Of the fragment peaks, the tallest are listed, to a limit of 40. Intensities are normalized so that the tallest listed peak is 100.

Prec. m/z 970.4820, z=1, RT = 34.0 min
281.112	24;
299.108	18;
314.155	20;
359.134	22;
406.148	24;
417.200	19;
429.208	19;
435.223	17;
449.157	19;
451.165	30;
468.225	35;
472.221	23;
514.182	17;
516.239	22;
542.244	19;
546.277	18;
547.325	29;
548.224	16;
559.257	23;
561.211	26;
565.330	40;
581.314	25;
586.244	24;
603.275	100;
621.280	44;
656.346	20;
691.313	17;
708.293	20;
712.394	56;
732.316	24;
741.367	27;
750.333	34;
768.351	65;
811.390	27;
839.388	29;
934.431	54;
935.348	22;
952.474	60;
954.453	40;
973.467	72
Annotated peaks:
516.239 b4-H2O
547.325 y5-H2O
565.330 y5
603.275 b5-H2O
621.280 b5
712.394 y6
750.333 b6-H2O
768.351 b6
811.390 a7
839.388 b7
952.474 precursor-H2O
Best match: EEFKSFAL
Certainty: 99%
Alternatives: none
Modified residues: none; Calculated mass: 969.4807 Da; Precursor error: -6.2 ppm; Matched intensity: 41%; Bonds covered: 5 of 7; Protein: Lysophosphatidylcholine acyltransferase 2 (LPCAT2, Q7L5N7); Residues: 484-491; Organism: Homo sapiens; Measured neutral mass: 969.475 Da; Order not shown by the fragments: K4-S5

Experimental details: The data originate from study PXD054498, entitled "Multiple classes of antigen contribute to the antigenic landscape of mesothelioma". Biological source: Homo sapiens. Sample conditions: material: pleural effusion cells; clinical group: epithelioid malignant pleural mesothelioma; extract: HLA class I peptides (W6/32 immunoprecipitation). No digest: the peptides were measured without adding a protease. The mass spectrometer used for acquisition was Bruker Daltonics timsTOF series.